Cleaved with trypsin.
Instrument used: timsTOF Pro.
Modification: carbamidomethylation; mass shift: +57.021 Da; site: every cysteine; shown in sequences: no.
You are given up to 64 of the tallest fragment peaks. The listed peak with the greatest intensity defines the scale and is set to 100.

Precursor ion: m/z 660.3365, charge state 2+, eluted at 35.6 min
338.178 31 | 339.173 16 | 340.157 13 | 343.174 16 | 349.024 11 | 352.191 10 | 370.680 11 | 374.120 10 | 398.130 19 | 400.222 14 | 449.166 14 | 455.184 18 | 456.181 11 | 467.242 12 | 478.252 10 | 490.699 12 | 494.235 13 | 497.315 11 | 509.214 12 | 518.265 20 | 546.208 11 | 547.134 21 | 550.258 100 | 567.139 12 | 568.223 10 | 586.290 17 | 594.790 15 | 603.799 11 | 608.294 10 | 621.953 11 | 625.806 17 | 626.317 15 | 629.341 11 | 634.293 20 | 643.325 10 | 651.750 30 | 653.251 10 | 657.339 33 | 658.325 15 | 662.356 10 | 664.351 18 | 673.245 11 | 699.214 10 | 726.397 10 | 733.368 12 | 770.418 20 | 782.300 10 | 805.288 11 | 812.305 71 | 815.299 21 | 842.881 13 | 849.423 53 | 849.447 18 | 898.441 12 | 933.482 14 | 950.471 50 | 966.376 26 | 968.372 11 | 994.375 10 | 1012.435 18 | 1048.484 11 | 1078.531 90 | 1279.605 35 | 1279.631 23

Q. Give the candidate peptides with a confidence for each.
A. LQQTWLPDYR (99%)

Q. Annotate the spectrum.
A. 338.178 is y2; 550.258 is y4; 594.790 is y9-18^2+; 603.799 is y9^2+; 629.341 is a5; 657.339 is b5; 770.418 is b6; 849.423 is y6; 950.471 is y7; 1078.531 is y8

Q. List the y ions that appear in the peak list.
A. y2, y4, y6, y7, y8 and y9.

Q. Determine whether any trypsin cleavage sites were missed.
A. No, none.